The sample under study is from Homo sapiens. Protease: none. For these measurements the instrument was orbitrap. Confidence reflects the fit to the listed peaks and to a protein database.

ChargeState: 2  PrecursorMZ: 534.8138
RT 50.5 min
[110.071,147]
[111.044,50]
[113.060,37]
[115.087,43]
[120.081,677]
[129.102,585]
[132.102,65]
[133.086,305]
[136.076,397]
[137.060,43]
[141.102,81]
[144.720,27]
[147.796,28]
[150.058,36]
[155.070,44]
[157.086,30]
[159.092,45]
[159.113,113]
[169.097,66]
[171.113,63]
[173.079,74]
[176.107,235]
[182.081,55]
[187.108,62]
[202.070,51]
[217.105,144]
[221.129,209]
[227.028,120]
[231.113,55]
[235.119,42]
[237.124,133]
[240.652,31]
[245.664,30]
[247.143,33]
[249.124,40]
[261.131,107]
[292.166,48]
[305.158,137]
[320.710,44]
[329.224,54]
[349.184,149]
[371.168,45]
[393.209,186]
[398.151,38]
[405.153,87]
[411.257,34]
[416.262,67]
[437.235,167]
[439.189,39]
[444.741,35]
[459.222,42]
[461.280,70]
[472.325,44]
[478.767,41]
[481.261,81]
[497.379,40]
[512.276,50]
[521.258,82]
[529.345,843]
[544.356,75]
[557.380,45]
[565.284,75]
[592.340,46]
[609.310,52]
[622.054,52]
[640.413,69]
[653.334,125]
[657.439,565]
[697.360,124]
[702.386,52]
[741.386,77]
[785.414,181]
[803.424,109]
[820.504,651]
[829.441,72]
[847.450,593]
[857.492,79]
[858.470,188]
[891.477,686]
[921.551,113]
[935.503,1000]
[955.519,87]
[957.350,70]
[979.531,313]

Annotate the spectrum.
y_1 +L = 132.102 | y_4 +LRA = 472.325 | y_5 +G = 529.345 | y_6 +K = 657.439 | y_6++ = 329.224 | y_7 +Y = 820.504 | y_8 +T = 921.551 | y_8++ = 461.280 | b_2 +FT = 249.124 | y_6-NH3 = 640.413 | y_6-NH3++ = 320.710 | b_2-H2O = 231.113 | a_2 = 221.129 | imm F = 120.081 | imm Y = 136.076

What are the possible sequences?
FTYKGLRAL
Match confidence: 0.99
Could also be: n/a

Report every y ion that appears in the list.
y1, y4, y5, y6, y7 and y8.